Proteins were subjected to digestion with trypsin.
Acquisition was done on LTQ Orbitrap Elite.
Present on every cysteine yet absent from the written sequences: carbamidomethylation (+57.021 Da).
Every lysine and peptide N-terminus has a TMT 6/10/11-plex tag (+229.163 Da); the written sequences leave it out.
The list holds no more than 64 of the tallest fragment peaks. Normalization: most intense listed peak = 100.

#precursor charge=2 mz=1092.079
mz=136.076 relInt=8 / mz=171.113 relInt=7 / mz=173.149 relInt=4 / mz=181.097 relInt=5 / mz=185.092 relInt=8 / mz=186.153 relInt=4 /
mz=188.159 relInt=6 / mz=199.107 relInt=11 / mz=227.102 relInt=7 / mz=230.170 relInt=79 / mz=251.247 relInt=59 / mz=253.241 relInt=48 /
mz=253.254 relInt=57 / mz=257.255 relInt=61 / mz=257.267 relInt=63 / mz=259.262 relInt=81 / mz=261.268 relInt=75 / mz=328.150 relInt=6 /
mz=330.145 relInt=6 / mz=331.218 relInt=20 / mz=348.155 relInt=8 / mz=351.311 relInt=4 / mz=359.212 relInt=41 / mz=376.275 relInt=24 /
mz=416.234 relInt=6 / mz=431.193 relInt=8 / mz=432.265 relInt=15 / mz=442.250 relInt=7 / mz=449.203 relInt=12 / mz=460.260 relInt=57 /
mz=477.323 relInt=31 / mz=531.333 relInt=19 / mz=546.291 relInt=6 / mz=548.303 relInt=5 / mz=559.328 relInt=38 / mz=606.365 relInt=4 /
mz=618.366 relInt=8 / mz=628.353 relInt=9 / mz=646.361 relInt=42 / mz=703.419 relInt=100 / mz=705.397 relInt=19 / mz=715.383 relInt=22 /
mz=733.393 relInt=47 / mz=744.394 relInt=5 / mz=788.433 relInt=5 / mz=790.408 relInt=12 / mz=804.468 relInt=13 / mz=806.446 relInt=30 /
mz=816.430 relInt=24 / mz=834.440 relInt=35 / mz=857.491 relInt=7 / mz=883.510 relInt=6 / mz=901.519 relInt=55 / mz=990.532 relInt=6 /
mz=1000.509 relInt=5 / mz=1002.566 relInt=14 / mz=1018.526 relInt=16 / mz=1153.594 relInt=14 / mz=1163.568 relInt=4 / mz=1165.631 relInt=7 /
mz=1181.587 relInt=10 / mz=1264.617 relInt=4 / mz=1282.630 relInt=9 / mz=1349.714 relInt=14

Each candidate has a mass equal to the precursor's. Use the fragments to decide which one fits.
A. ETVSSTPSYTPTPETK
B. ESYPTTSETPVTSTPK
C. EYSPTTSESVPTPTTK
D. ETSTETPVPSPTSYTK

Answer: A
b and y ions matched: 18 for A, 2 for B, 3 for C and 4 for D.

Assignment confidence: 99%
Labelled peaks: [(136.076, "Y immonium"), (171.113, "internal-TP-CO"), (181.097, "internal-TP-H2O"), (185.092, "internal-PS"), (199.107, "internal-TP"), (227.102, "internal-PE"), (230.170, "cleaved tag"), (328.150, "internal-TPE"), (330.145, "internal-PSY-H2O"), (331.218, "a1"), (348.155, "internal-PSY"), (359.212, "b1"), (376.275, "y1"), (432.265, "a2"), (442.250, "b2-H2O"), (449.203, "internal-TPSY"), (460.260, "b2"), (477.323, "y2"), (531.333, "a3"), (559.328, "b3"), (606.365, "y3"), (618.366, "a4"), (628.353, "b4-H2O"), (646.361, "b4"), (703.419, "y4"), (705.397, "a5"), (715.383, "b5-H2O"), (733.393, "b5"), (804.468, "y5"), (806.446, "a6"), (816.430, "b6-H2O"), (834.440, "b6"), (883.510, "y6-H2O"), (901.519, "y6"), (990.532, "a8"), (1000.509, "b8-H2O"), (1002.566, "y7"), (1018.526, "b8"), (1153.594, "a9"), (1163.568, "b9-H2O"), (1165.631, "y8"), (1181.587, "b9"), (1264.617, "b10-H2O"), (1282.630, "b10"), (1349.714, "y10")]